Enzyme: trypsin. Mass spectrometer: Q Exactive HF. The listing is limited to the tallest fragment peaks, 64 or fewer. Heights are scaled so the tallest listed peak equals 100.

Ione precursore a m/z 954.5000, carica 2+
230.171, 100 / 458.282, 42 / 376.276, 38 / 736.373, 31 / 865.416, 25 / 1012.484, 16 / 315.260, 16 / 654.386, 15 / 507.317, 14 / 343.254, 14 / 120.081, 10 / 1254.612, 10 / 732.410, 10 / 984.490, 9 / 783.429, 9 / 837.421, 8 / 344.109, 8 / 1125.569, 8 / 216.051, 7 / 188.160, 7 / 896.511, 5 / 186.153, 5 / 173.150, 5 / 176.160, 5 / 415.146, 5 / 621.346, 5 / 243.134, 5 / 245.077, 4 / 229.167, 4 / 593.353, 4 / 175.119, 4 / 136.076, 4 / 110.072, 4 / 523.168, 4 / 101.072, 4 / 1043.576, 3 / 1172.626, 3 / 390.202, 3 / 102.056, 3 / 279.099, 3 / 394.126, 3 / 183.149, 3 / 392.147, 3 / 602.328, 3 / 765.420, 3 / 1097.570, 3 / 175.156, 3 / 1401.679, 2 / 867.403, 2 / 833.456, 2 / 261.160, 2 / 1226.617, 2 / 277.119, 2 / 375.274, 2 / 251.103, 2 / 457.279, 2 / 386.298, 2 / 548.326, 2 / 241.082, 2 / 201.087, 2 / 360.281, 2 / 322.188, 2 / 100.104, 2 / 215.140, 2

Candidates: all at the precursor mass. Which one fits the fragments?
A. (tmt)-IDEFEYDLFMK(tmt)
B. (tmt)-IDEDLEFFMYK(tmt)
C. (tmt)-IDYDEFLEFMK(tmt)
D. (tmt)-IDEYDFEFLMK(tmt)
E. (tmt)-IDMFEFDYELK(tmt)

Final answer: C, (tmt)-IDYDEFLEFMK(tmt).

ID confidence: confident
Fragment annotation: 102.056 imm. E; 120.081 imm. F; 136.076 imm. Y; 215.140 internal-LE-CO; 230.171 tag ion; 243.134 internal-LE; 245.077 internal-DE; 251.103 internal-DY-CO; 261.160 internal-FL; 277.119 internal-EF; 279.099 internal-DY; 315.260 a1+; 343.254 b1+; 376.276 y1+; 390.202 internal-EFL; 392.147 internal-DEF; 394.126 internal-DYD; 458.282 b2+; 507.317 y2+; 523.168 internal-DYDE; 593.353 a3+; 621.346 b3+; 654.386 y3+; 736.373 b4+; 765.420 y4-H2O+; 783.429 y4+; 837.421 a5+; 865.416 b5+; 896.511 y5+; 984.490 a6+; 1012.484 b6+; 1043.576 y6+; 1097.570 a7+; 1125.569 b7+; 1172.626 y7+; 1226.617 a8+; 1254.612 b8+; 1401.679 b9+